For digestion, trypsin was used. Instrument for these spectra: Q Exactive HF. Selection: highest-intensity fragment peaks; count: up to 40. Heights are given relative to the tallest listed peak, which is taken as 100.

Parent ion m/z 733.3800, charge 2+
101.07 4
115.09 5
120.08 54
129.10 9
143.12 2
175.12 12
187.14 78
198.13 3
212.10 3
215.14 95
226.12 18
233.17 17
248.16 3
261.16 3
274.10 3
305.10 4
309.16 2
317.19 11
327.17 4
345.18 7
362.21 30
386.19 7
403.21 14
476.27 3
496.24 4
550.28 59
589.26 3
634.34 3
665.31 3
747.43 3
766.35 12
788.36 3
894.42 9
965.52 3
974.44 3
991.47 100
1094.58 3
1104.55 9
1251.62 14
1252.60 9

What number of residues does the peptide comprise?
Its length is 12 residues.

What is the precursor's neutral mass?
Applying (m/z − 1.00728) × 2 yields 1464.745 Da.

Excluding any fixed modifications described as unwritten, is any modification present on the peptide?
Negative.

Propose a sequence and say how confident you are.
TLFLPQTDFPMR
Confidence in the match: very strong

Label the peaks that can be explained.
991.47: y8, 215.14: b2, 187.14: a2, 550.28: y4, 120.08: F immonium, 362.21: b3, 226.12: int. PQ, 233.17: int. LF-CO, 403.21: y3, 1251.62: y10, 766.35: y6, 175.12: y1, 1104.55: y9, 386.19: y3-NH3, 101.07: Q immonium, 327.17: int. PQT, 496.24: y8++, 261.16: int. LF, 974.44: y8-NH3, 198.13: int. PQ-CO, 665.31: y5, 309.16: int. PQT-H2O

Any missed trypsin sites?
The peptide contains none.

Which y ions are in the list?
y1, y3, y4, y5, y6, y8, y9 and y10.

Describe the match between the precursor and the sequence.
The theoretical m/z is 733.3790, which gives an error of +1.3 ppm.

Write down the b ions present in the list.
b2 and b3.